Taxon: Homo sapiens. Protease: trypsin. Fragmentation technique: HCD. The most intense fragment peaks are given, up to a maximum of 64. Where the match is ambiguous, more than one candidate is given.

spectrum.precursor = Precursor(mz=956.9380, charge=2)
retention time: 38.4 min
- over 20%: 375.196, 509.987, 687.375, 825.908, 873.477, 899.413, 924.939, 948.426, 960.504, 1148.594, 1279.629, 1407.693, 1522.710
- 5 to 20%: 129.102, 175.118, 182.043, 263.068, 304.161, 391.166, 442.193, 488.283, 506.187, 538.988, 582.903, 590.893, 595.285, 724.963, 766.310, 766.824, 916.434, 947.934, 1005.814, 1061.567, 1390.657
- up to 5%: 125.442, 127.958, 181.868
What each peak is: [(175.118, "y1 +R"), (304.161, "y2 +E"), (375.196, "y3 +A"), (488.283, "y4 +L"), (687.375, "y6 +QA"), (873.477, "y8 +SV"), (960.504, "y9 +S"), (1061.567, "y10 +T"), (1148.594, "y11 +S"), (1279.629, "y12 +M"), (1407.693, "y13 +Q"), (1522.710, "y14 +D"), (825.908, "y15^2 +K"), (899.413, "y16^2 +M(ox)"), (263.068, "b2 +DM(ox)"), (391.166, "b3 +K"), (506.187, "b4 +D"), (1390.657, "y13-NH3"), (442.193, "b4-CH4SO"), (924.939, "p-CH4SO^2"), (947.934, "p-H2O^2"), (948.426, "p-NH3^2")]
Proposed peptide: DM(ox)KDQMSTSSVQALAER
Probability correct: 0.99
Other candidates: n/a
PTMs: oxidation on M2
Formula: C75H129N23O31S2
Calculated mass: 1911.8666 Da
Mass error: -2.7 ppm
Explained intensity: 84%
Bond coverage: 14 of 16
From protein: Syntaxin-6 (STX6, O43752)
Taxon: Homo sapiens
Measured neutral mass: 1911.861 Da
Order taken from the database: S10-V11, Q12-A13